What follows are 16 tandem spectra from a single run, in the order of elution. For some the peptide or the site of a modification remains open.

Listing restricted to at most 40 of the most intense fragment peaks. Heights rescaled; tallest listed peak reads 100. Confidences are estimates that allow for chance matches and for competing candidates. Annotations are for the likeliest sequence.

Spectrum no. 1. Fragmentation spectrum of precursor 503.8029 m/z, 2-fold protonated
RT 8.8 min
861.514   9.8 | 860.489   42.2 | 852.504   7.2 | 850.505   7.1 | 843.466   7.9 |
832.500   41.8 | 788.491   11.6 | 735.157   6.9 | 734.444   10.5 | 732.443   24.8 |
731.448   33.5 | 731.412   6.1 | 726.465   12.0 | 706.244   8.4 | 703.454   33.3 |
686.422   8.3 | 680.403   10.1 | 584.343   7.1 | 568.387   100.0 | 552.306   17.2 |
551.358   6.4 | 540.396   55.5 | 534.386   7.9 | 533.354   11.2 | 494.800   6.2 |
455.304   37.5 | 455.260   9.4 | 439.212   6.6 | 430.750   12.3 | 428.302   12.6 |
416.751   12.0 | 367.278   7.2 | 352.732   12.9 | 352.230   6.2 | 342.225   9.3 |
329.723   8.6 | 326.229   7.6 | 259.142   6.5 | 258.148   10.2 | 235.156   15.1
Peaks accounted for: 439.212 is y3 | 342.225 is b2 | 455.304 is b3 | 568.387 is b4 | 731.448 is b5 | 860.489 is b6 | 430.750 is b6(2+) | 551.358 is b4-NH3 | 843.466 is b6-NH3 | 540.396 is a4 | 703.454 is a5 | 832.500 is a6 | 494.800 is prec-H2O(2+)
ID: (+57.02)-RKLIYEK
Conf.: 60%
Other possibilities: RK(+57.02)LIYEK [15%]
Localization is not certain.

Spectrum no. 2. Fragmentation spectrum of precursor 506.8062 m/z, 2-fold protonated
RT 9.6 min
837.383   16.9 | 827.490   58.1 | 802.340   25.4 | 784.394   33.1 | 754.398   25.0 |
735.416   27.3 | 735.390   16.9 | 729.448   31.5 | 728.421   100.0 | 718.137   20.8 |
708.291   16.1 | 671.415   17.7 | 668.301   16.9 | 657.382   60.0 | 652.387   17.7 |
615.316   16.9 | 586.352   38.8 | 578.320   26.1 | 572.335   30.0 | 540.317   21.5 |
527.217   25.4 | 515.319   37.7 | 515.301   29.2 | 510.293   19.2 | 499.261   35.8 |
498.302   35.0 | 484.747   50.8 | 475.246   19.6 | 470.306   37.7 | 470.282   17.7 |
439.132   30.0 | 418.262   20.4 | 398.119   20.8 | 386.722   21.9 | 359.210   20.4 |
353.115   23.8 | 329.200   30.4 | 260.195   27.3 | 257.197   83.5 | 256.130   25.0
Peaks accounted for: 260.195 is y2 | 418.262 is y4 | 515.319 is y5 | 586.352 is y6 | 657.382 is y7 | 329.200 is y7(2+) | 728.421 is y8 | 827.490 is y9 | 498.302 is b5 | 652.387 is b7 | 578.320 is b6-NH3 | 735.416 is b8-H2O | 257.197 is a2 | 470.306 is a5 | 256.130 is internal-PGT
ID: (+57.02)-KVAAAPGTLK
Conf.: 80%
Other possibilities: K(+57.02)VAAAPGTLK [10%]
Localization is not certain.

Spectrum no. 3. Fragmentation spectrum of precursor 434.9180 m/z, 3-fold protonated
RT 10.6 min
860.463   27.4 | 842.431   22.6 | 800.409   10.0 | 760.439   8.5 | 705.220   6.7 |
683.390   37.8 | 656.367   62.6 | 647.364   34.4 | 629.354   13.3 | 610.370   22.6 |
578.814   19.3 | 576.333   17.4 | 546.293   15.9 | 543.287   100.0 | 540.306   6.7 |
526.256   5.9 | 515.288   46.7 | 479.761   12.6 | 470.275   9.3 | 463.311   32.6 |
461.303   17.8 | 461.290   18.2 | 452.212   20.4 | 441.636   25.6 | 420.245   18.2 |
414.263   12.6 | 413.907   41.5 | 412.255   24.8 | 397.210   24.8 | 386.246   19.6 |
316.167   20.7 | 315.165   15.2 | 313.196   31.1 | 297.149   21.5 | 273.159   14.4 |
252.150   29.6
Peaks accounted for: 461.303 is y4 | 576.333 is y5 | 647.364 is y6 | 313.196 is b2 | 543.287 is b4 | 656.367 is b5 | 842.431 is b7 | 578.814 is b10(2+) | 629.354 is y6-H2O | 397.210 is b3-NH3 | 526.256 is b4-NH3 | 386.246 is a3 | 515.288 is a4 | 315.165 is internal-ADK
ID: (+57.02)-VRTELADKVSK
Conf.: 35%

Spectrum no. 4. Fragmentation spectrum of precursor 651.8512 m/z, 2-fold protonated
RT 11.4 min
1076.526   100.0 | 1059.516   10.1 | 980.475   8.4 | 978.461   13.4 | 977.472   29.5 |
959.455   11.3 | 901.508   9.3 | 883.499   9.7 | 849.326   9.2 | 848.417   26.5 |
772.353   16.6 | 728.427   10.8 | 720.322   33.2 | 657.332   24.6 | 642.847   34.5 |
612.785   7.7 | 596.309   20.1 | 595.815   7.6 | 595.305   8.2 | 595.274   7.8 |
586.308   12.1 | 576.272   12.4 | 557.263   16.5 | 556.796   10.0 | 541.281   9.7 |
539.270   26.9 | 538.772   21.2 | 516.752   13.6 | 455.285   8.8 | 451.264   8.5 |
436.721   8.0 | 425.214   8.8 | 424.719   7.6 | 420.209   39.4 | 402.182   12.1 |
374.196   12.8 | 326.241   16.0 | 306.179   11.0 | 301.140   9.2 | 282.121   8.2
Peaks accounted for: 420.209 is y4 | 557.263 is y5 | 720.322 is y6 | 848.417 is y7 | 424.719 is y7(2+) | 977.472 is y8 | 1076.526 is y9 | 538.772 is y9(2+) | 595.305 is y10(2+) | 326.241 is b3 | 455.285 is b4 | 883.499 is b7 | 959.455 is y8-H2O | 1059.516 is y9-NH3 | 586.308 is y10-H2O(2+) | 728.427 is b6-H2O | 642.847 is prec-H2O(2+) | 539.270 is y9(2+) M+1
ID: LIVEKYHN(+0.98)GTK
Conf.: 90%
Monoisotopic mass: 1301.6980 Da
Matched intensity: 63%

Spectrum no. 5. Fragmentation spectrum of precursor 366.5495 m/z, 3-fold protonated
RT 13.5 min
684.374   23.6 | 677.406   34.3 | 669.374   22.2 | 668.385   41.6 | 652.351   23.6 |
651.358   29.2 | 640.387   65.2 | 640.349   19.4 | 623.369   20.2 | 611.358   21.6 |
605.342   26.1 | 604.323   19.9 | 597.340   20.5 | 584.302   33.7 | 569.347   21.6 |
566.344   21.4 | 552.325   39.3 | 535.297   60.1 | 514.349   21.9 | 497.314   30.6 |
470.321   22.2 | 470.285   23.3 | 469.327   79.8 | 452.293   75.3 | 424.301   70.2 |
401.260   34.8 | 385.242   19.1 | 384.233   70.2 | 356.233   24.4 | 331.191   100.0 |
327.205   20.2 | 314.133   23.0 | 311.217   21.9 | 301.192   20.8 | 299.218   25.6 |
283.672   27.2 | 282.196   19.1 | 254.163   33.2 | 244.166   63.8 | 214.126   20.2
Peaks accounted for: 244.166 is y2 | 331.191 is y3 | 327.205 is b2 | 384.233 is b3 | 497.314 is b4 | 611.358 is b5 | 668.385 is b6 | 584.302 is y6-NH3 | 651.358 is b6-NH3 | 299.218 is a2 | 356.233 is a3 | 640.387 is a6
ID: (+57.02)-IRGINGVSPK
Conf.: 60%

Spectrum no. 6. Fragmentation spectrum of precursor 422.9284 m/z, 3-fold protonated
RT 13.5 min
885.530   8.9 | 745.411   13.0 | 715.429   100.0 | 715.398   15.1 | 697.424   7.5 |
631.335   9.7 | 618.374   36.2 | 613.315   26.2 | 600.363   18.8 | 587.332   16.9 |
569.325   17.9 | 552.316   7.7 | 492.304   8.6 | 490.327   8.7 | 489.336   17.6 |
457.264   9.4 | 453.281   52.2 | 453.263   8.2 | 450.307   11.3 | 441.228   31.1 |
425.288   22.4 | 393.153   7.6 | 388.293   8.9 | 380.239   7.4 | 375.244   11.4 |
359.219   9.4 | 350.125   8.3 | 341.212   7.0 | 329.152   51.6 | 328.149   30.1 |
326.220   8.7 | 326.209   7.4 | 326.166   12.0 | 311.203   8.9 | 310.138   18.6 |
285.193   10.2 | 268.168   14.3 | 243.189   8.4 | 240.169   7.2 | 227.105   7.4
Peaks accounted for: 388.293 is y3 | 489.336 is y4 | 618.374 is y5 | 715.429 is y6 | 885.530 is y8 | 285.193 is b2 | 453.281 is b4 | 600.363 is y5-H2O | 697.424 is y6-H2O | 268.168 is b2-NH3 | 552.316 is b10-NH3(2+) | 425.288 is a4 | 310.138 is internal-PET-H2O | 326.166 is internal-VPE | 328.149 is internal-PET | 441.228 is internal-PETL | 569.325 is internal-PETLK
ID: (+57.02)-KVPAVPETLKK
Conf.: 70%

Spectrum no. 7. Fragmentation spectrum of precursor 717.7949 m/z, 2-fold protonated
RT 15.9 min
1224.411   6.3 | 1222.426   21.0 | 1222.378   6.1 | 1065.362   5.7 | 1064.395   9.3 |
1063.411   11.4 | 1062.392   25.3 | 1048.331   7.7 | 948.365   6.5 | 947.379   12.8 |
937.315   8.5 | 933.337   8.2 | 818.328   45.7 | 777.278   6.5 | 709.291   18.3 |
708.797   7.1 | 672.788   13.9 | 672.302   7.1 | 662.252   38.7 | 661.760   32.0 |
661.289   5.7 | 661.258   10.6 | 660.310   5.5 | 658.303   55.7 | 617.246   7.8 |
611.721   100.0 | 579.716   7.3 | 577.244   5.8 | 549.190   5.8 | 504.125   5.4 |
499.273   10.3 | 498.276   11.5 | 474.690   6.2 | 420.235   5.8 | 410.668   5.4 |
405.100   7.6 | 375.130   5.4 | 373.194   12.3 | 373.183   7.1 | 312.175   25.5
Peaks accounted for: 312.175 is y2 | 498.276 is y4 | 658.303 is y5 | 818.328 is y6 | 947.379 is y7 | 1062.392 is y8 | 1222.426 is y9 | 611.721 is y9(2+) | 661.258 is y10(2+) | 373.194 is b3 | 617.246 is b5 | 777.278 is b6 | 937.315 is b7 | 708.797 is prec-H2O(2+) | 709.291 is prec-NH3(2+) | 375.130 is internal-VC(+57.02)D
ID: LVC(+57.02)DEC(+57.02)C(+57.02)SVHR
Conf.: 99%
Monoisotopic mass: 1433.5850 Da
Matched intensity: 62%
Specificity: one end was not made by the enzyme

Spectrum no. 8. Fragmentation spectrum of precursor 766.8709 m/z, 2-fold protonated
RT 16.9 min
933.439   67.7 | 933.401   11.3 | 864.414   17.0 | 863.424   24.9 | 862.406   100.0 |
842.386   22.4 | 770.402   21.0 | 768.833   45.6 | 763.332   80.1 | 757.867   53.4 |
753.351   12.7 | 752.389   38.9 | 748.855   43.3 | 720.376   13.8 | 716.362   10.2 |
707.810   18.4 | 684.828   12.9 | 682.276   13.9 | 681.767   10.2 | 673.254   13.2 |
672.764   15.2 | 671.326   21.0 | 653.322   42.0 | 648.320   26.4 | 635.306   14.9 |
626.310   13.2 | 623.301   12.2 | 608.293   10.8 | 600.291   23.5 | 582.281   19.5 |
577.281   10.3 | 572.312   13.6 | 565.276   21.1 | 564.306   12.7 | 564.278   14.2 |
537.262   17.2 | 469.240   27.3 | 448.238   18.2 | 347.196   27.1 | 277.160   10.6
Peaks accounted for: 347.196 is y3 | 448.238 is y4 | 577.281 is y5 | 648.320 is y6 | 763.332 is y7 | 862.406 is y8 | 933.439 is y9 | 600.291 is b6 | 671.326 is b7 | 770.402 is b8 | 582.281 is b6-H2O | 653.322 is b7-H2O | 752.389 is b8-H2O | 684.828 is b14-H2O(2+) | 757.867 is prec-H2O(2+)
ID: GE(-18.01)TTTKAVDAETAEK
Conf.: 15%
Other possibilities: GET(-18.01)TTKAVDAETAEK [10%]; GETT(-18.01)TKAVDAETAEK [10%]; GETTT(-18.01)KAVDAETAEK [10%]
Localization is not certain.

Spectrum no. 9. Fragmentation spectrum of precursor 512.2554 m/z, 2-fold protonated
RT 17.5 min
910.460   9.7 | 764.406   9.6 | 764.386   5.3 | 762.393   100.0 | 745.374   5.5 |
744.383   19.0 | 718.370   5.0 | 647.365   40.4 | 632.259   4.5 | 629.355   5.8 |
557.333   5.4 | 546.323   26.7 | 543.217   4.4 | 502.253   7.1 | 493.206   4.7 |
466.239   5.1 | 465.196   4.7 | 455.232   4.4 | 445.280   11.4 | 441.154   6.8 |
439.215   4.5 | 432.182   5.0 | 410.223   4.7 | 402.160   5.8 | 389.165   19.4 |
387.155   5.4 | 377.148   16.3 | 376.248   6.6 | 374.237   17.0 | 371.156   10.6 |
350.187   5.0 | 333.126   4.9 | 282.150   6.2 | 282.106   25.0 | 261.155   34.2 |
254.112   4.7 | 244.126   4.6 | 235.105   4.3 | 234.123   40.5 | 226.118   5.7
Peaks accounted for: 261.155 is y2 | 374.237 is y3 | 445.280 is y4 | 546.323 is y5 | 647.365 is y6 | 762.393 is y7 | 455.232 is y8(2+) | 377.148 is b3 | 244.126 is y2-NH3 | 629.355 is y6-H2O | 744.383 is y7-H2O | 745.374 is y7-NH3 | 632.259 is b6-H2O | 234.123 is a2 | 389.165 is internal-DTTA | 465.196 is internal-FDTT
ID: (+57.02)-GFDTTAINK
Conf.: 90%
Monoisotopic mass: 1022.5033 Da
Matched intensity: 69%

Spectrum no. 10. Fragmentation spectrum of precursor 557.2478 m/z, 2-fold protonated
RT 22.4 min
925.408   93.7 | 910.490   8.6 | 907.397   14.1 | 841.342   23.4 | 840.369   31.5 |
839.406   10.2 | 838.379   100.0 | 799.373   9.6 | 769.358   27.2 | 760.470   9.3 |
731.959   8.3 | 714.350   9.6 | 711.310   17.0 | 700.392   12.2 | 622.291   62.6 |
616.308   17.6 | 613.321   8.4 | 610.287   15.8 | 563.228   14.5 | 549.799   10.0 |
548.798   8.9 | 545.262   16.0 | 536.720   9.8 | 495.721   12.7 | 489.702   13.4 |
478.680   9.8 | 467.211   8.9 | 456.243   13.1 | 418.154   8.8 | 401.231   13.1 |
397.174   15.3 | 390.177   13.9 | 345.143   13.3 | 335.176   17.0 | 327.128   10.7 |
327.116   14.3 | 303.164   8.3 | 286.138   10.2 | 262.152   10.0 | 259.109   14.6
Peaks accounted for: 262.152 is y2 | 622.291 is y5 | 769.358 is y6 | 838.379 is y7 | 925.408 is y8 | 907.397 is y8-H2O | 327.128 is b4-H2O
ID: STSS(-18.01)FSC(+57.02)LSR
Conf.: 90%
Monoisotopic mass: 1112.4921 Da
Matched intensity: 43%

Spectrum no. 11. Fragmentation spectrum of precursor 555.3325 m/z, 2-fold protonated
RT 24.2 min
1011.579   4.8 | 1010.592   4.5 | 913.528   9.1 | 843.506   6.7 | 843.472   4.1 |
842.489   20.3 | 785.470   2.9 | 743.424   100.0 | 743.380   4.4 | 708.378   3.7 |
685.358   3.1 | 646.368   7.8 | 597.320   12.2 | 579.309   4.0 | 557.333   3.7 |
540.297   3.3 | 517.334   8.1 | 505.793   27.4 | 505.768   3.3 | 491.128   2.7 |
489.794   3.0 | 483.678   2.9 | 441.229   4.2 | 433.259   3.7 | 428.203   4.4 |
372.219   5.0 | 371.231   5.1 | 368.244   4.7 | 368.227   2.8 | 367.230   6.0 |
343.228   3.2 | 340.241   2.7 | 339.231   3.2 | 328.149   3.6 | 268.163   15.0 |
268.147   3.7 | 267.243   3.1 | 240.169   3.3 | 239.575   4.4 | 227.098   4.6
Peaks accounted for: 517.334 is y4 | 646.368 is y5 | 743.424 is y6 | 372.219 is y6(2+) | 842.489 is y7 | 913.528 is y8 | 505.793 is y9(2+) | 268.163 is b3 | 367.230 is b4 | 240.169 is a3 | 328.149 is internal-PET | 441.229 is internal-PETL | 597.320 is internal-PETLK(+27.99)
ID: VPAVPETLK(+27.99)K
Conf.: 60%
Other possibilities: VPAVPETLKK(+27.99) [15%]; VPAVPET(+27.99)LKK [10%]
Localization is not certain.

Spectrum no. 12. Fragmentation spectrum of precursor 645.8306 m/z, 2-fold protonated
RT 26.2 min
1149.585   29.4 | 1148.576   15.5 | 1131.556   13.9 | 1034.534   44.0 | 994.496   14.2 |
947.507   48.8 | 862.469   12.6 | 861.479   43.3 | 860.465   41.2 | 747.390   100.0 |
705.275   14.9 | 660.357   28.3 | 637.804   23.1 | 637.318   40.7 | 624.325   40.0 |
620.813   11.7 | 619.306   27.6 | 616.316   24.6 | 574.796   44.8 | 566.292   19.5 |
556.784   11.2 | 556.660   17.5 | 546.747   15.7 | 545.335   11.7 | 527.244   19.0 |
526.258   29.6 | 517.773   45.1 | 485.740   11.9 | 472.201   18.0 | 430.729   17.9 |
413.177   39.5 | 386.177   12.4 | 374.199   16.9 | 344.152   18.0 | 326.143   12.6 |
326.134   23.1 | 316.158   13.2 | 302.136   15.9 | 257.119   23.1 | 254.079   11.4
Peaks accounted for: 545.335 is y4 | 660.357 is y5 | 747.390 is y6 | 374.199 is y6(2+) | 860.465 is y7 | 947.507 is y8 | 1034.534 is y9 | 517.773 is y9(2+) | 1148.576 is y10 | 574.796 is y10(2+) | 257.119 is b2 | 344.152 is b3 | 1131.556 is y10-NH3 | 326.143 is b3-H2O | 413.177 is b4-H2O | 526.258 is b5-H2O | 527.244 is b5-NH3 | 316.158 is a3 | 637.318 is prec-NH3(2+)
ID: (+43.01)-VNSSLSDELRK
Conf.: 90%
Monoisotopic mass: 1289.6575 Da
Matched intensity: 59%

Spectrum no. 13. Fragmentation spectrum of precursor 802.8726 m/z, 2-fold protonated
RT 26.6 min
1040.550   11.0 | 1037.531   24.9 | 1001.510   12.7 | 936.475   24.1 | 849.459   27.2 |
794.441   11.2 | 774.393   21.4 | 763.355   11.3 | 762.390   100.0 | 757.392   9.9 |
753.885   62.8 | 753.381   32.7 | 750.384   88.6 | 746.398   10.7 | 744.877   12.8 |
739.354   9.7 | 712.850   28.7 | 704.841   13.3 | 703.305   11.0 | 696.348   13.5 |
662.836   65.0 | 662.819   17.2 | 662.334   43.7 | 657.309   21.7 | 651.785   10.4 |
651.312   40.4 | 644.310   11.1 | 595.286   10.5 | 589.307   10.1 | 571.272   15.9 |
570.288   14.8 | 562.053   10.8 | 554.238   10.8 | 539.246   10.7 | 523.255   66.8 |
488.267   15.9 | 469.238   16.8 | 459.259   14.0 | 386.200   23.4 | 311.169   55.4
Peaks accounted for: 523.255 is y4 | 651.312 is y5 | 750.384 is y6 | 849.459 is y7 | 936.475 is y8 | 1037.531 is y9 | 386.200 is b4 | 589.307 is y11-H3PO4(2+) | 311.169 is b3-H2O | 469.238 is b5-H3PO4 | 570.288 is b6-H3PO4 | 657.309 is b7-H3PO4 | 753.381 is prec-H3PO4(2+) | 753.885 is prec-H3PO4(2+) M+1
ID: VTQGT(+79.97)TSVVQSFNR selected as M+1
Conf.: 85%
Other possibilities: VT(+79.97)QGTTSVVQSFNR selected as M+1 [10%]
Localization is not certain.
Monoisotopic mass: 1602.7403 Da
Matched intensity: 50%

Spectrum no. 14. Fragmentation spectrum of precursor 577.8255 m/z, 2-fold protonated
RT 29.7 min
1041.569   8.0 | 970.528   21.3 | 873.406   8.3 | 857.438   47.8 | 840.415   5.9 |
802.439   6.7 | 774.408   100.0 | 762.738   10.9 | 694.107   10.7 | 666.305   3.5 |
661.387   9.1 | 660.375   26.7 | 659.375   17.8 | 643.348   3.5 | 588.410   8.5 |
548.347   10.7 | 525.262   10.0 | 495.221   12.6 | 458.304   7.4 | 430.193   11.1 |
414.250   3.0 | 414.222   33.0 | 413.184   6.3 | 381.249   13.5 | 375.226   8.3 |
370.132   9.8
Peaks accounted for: 458.304 is y4 | 659.375 is y6 | 774.408 is y7 | 857.438 is y8 | 970.528 is y9 | 1041.569 is y10 | 381.249 is b4 | 840.415 is y8-NH3 | 430.193 is internal-DNSL
ID: IALT(-18.01)DNSLVAR
Conf.: 85%
Monoisotopic mass: 1153.6455 Da
Matched intensity: 56%

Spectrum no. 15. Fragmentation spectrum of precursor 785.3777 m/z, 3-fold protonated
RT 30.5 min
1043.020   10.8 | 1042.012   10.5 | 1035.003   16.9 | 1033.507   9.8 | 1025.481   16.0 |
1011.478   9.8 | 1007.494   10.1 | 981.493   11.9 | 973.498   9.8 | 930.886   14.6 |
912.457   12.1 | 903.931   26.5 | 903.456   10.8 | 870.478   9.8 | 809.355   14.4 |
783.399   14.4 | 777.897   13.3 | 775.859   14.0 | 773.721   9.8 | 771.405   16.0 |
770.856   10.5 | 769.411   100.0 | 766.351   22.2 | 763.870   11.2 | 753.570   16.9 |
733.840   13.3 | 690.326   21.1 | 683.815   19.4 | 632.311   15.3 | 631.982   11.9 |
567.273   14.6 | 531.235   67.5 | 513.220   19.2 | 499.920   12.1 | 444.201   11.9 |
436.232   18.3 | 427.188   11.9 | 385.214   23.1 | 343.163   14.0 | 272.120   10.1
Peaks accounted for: 769.411 is y7 | 385.214 is y7(2+) | 870.478 is y8 | 763.870 is y14(2+) | 912.457 is y17(2+) | 1042.012 is y20(2+) | 272.120 is b2 | 343.163 is b3 | 444.201 is b4 | 531.235 is b5 | 903.456 is y17-H2O(2+) | 903.931 is y17-NH3(2+) | 1033.507 is y20-NH3(2+) | 513.220 is b5-H2O
ID: (+57.02)-DVATSPISPTENNTTPPDALTR
Conf.: 35%

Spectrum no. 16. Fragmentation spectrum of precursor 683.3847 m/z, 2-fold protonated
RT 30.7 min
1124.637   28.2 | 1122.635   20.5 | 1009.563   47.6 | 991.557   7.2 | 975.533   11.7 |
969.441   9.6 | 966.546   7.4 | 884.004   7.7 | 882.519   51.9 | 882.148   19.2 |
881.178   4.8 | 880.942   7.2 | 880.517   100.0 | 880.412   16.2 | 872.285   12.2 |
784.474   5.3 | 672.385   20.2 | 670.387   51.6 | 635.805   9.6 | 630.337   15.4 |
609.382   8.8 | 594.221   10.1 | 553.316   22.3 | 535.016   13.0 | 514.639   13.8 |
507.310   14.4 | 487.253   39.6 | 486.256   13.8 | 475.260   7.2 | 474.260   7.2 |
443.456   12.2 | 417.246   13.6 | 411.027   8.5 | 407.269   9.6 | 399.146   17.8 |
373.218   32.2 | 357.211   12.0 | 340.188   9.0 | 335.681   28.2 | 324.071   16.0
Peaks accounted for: 373.218 is y3 | 474.260 is y4 | 670.387 is y6 | 880.517 is y8 | 1009.563 is y9 | 1122.635 is y10 | 357.211 is b3 | 486.256 is b4 | 991.557 is y9-H2O | 553.316 is y10-NH3(2+) | 975.533 is b9-H2O
ID: (+57.02)-SVIEPLPVTPTR
Conf.: 70%

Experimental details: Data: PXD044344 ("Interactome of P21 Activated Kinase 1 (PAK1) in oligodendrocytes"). The sample originates from Rattus norvegicus. Conditions of this sample: material: primary oligodendrocyte culture cells; treatment: anti-PAK1 immunoprecipitation; time: 4 days in vitro; extract: PAK1 immunoprecipitate, in-gel trypsin digest. The peptides result from digestion with trypsin. Acquisition instrument: timsTOF Pro.